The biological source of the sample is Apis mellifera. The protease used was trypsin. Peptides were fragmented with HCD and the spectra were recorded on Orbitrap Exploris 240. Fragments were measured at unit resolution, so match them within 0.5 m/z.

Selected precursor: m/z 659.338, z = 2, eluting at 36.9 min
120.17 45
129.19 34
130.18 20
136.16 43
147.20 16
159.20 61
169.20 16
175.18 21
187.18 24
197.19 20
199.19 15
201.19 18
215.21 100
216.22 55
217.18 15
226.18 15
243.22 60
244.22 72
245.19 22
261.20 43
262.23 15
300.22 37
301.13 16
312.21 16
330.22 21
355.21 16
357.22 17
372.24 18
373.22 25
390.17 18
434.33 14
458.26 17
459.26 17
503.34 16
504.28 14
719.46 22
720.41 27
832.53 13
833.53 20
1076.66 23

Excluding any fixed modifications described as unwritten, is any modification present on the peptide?
Modifications to report: none.

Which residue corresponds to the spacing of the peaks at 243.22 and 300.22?
Between the peaks lies a gap of 57.00, matching glycine (G), for which the residue mass is 57.02.

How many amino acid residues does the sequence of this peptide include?
A total of 11 residues.

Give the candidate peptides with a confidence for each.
{"LEGWLTDIENK": "99%"}

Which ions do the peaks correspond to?
129.19 = y1-H2O; 147.20 = y1; 159.20 = immonium W; 215.21 = a2; 226.18 = b2-NH3; 243.22 = b2; 244.22 = y2-NH3; 261.20 = y2; 300.22 = b3; 372.24 = y3-H2O; 373.22 = y3-NH3; 390.17 = y3; 458.26 = a4; 503.34 = y4; 719.46 = y6; 832.53 = y7